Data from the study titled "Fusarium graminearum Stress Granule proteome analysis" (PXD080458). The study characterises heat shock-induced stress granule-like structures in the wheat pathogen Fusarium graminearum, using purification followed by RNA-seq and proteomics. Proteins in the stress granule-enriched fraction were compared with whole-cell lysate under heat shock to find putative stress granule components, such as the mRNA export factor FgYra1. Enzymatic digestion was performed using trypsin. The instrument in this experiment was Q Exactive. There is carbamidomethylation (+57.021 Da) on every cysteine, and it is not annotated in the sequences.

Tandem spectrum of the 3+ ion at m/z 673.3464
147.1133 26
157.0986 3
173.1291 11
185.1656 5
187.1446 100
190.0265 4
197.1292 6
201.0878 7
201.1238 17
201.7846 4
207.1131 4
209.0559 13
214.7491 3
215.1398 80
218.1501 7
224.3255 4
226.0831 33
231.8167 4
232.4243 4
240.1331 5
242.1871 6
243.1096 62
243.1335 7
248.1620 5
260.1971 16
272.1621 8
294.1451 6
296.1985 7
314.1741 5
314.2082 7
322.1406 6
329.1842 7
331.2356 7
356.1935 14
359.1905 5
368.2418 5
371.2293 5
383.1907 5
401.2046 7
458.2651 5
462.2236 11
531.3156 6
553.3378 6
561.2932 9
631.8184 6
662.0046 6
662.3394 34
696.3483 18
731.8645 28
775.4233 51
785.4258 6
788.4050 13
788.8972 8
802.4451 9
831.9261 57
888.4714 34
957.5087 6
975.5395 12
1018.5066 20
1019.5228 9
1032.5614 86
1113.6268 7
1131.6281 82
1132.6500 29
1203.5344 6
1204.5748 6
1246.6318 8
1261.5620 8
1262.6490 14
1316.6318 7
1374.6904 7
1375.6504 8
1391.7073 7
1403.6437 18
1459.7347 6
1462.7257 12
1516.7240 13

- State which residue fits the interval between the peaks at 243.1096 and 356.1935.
  The separation is 113.0839, consistent with leucine or isoleucine (L/I) at residue mass 113.0841.

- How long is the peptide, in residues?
  18 residues long.

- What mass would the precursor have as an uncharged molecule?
  In daltons, 2017.017, from (m/z − 1.00728) × 3.

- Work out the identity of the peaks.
  147.1133  y1
226.0831  b2-NH3
242.1871  y2-H2O
243.1096  b2
260.1971  y2
272.1621  internal-SLA
314.1741  internal-LAE
314.2082  y3-NH3
329.1842  internal-QIS
331.2356  y3
356.1935  b3
401.2046  internal-SLAE
531.3156  y5
631.8184  y11 2+
696.3483  y12 2+
731.8645  y13 2+
785.4258  y7-NH3
788.4050  y14 2+
802.4451  y7
831.9261  y15 2+
888.4714  y16 2+
1262.6490  y11
1462.7257  y13

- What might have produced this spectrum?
  NQISLAEMITDRDEAALK (99%)
Probable second peptide in the scan: TLVGSILTVDEAK/2 at m/z 673.38, with b2 215.1398, y2 218.1501, b4 371.2293, b5 458.2651, y4 462.2236, y5 561.2932, y6 662.3394, y7 775.4233, y9 975.5395, y10 1032.5614, y11 1131.6281